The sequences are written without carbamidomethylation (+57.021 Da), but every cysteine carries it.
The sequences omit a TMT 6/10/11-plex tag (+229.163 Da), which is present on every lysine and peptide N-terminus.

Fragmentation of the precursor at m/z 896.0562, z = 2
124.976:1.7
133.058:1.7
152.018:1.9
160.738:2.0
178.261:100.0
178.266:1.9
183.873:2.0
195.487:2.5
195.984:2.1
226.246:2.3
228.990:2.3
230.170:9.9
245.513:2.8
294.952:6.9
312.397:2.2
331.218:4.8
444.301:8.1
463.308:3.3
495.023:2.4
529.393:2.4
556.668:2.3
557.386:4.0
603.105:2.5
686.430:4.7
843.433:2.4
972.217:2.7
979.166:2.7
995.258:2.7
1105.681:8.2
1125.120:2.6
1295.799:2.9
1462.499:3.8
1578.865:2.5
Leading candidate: TLIEPFTLLASK (high, 90%)
Modified residues: only the fixed ones | Matched intensity: 22% | Bonds covered: 5 of 11 | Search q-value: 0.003 | Observed mass: 1790.098 Da
What each peak is: 230.170 cleaved tag; 331.218 b1; 444.301 b2; 463.308 y2; 529.393 a3; 557.386 b3; 686.430 b4; 1105.681 y8

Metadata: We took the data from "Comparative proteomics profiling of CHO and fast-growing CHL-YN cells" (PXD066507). Origin (species): Cricetulus griseus. The sample: tmt channels: CHO-K1-IgG cells, CHL-YN-IgG cells, lung tissue (triplicates); fraction: 23. The protein sample was treated with trypsin for digestion. Spectra were recorded on Orbitrap Fusion Lumos using HCD fragmentation.